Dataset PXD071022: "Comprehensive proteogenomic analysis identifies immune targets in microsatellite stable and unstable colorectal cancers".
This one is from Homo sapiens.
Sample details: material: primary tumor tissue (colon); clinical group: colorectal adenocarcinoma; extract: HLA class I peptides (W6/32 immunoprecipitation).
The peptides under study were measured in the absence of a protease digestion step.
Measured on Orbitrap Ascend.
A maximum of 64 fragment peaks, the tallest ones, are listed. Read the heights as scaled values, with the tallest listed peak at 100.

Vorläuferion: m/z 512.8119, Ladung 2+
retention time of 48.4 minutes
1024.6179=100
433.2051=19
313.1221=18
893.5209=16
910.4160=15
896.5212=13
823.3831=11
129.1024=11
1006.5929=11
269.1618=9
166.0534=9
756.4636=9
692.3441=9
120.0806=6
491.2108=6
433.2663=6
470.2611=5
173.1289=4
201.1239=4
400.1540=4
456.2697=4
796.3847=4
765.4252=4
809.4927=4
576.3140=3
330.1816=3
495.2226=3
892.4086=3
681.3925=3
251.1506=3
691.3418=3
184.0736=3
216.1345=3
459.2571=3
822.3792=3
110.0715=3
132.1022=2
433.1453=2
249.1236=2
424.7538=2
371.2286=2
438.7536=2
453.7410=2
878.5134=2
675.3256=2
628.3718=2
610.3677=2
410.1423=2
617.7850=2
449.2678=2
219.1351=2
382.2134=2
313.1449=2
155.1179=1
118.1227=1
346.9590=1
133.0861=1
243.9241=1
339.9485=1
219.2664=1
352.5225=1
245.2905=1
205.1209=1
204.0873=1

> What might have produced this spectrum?
KSKDIALHL (very high)

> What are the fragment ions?
1024.6179 parent; 893.5209 b8; 896.5212 y8; 269.1618 y2; 756.4636 b7; 809.4927 y7; 681.3925 y6; 251.1506 y2-18; 216.1345 b2; 459.2571 b4; 110.0715 Imm-H; 132.1022 y1; 438.7536 b8-17^2+; 878.5134 y8-18

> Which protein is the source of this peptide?
Galectin-8 (LGALS8, O00214), residues 222 to 230.